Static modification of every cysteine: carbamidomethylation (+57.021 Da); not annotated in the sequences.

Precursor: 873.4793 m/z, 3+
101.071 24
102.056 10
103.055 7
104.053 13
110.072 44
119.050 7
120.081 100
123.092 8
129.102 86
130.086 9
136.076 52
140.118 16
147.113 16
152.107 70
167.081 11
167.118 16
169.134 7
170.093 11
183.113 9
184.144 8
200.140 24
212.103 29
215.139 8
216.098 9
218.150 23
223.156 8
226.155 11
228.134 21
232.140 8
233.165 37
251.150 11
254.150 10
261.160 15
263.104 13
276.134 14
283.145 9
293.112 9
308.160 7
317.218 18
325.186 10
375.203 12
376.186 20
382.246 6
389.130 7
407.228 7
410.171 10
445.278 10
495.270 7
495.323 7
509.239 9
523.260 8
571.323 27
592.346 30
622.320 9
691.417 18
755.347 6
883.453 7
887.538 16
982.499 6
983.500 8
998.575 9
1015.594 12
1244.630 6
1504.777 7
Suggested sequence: IFDFVKPGVITGDDVQK[Crotonyl]VFQVAK
Certainty: firm, 99%
Runners-up: nothing close
Mods: crotonylation on K17
Precursor mass error: +0.2 ppm
Bonds covered: 13 of 22
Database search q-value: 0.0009
Precursor neutral mass: 2617.416 Da
Residues the ladder does not order: I1-F2, K6-D14
Labelled peaks: Imm-Q 101.07 | Imm-F 120.08 | y1-H2O 129.10 | y1-NH3 130.09 | y1 147.11 | y2-H2O 200.14 | y2 218.15 | a2 233.17 | int PGV 254.15 | b2 261.16 | y3 317.22 | int VFQ 375.20 | b3 376.19 | int VKPG 382.25 | int TGDD 389.13 | int FDF 410.17 | y4 445.28 | int FDFV 509.24 | b4 523.26 | int QK[Crotonyl]VF 571.32 | y5 592.35 | b5 622.32 | y6 691.42 | y7 887.54 | y8-NH3 998.58 | y8 1015.59 | b14 1504.78

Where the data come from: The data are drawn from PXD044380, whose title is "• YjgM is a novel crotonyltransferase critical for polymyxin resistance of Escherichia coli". Sample from Escherichia coli. Recorded for this sample: material: whole-cell protein; genotype: wild type; extract: crotonyl-lysine peptide enrichment. The proteins underwent trypsin digestion. Instrument used: Q Exactive. Fragmentation used: HCD.